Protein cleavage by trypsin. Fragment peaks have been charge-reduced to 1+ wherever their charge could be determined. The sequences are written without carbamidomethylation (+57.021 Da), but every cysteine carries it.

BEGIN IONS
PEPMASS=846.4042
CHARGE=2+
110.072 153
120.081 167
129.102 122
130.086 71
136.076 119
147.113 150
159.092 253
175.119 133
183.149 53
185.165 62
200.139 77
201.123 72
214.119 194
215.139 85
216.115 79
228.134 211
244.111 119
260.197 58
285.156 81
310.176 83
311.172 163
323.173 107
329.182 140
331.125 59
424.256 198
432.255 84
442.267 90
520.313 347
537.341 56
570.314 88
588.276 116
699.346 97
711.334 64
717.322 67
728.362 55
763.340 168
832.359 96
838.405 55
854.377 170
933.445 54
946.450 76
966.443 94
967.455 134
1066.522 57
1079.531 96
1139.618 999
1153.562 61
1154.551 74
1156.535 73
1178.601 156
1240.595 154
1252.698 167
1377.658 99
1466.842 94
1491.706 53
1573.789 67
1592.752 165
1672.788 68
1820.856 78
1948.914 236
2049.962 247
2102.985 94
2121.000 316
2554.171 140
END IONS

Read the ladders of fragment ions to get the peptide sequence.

The precursor's neutral mass is 1690.794 Da, given m/z 846.4042 and charge 2+.

Beginning at water plus a proton (19.018), read the y ions from the C-terminus:
y1 175.119: +156.101 = R
y? 588.276: +413.157 = a gap, left open
y? 717.322: +129.046 = E
y? 854.377: +137.055 = H
y? 967.455: +113.078 = L/I
y? 1066.522: +99.067 = V
y? 1153.562: +87.040 = S
y? 1240.595: +87.033 = S
y? 1377.658: +137.063 = H
y? 1491.706: +114.048 = N
y? 1592.752: +101.046 = T
Subtract the last y ion from the whole peptide (MH+): 99.05 = V

Together the steps give VTNHSSVLHE<413.157>R, with each open stretch written as its mass. Read L as L or I.

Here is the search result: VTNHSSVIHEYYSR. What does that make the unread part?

413.157 Da is YYS, whose residues add up to 413.159.
The whole peptide comes to 1690.806 Da, against 1690.794 measured.

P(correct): 0.90
Peak identities: 110.07 (imm(H)), 136.08 (imm(Y)), 175.12 (y1), 201.12 (b2), 588.28 (y4), 717.32 (y5), 854.38 (y6), 967.46 (y7), 1066.52 (y8), 1153.56 (y9), 1240.60 (y10), 1377.66 (y11), 1491.71 (y12), 1592.75 (y13)